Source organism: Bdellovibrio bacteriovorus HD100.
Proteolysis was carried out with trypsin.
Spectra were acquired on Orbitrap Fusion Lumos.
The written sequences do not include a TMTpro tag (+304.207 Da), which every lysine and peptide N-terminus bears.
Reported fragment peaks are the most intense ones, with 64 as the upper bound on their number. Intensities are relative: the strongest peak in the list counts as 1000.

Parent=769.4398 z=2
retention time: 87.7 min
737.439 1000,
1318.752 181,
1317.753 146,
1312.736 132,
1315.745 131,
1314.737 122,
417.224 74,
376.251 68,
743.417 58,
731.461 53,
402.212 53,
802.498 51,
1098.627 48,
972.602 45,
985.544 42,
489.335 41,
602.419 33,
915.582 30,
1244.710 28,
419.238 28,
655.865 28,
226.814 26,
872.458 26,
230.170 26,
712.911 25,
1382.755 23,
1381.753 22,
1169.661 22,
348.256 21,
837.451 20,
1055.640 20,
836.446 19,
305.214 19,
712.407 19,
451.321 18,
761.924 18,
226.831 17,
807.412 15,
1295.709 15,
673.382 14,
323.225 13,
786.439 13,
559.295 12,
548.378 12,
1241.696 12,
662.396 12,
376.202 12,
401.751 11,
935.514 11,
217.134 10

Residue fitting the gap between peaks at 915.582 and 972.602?
Subtraction gives 57.020, which matches the residue mass of glycine (G) (57.021).

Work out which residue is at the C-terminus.
Arginine, symbol R.

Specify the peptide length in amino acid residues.
Length: 11 residues.

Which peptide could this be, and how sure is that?
* ALLEALGM[+15.9949]PFR, 99%

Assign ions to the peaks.
419.238 [y3], 807.412 [y7], 376.251 [b1], 489.335 [b2], 602.419 [b3], 731.461 [b4], 802.498 [b5], 915.582 [b6], 972.602 [b7], 402.212 [y3-NH3], 559.295 [y5-CH4SO], 743.417 [y7-CH4SO], 872.458 [y8-CH4SO], 985.544 [y9-CH4SO], 1098.627 [y10-CH4SO], 1055.640 [b8-CH4SO], 348.256 [a1], 737.439 [precursor-CH4SO(2+)], 305.214 [intact tag]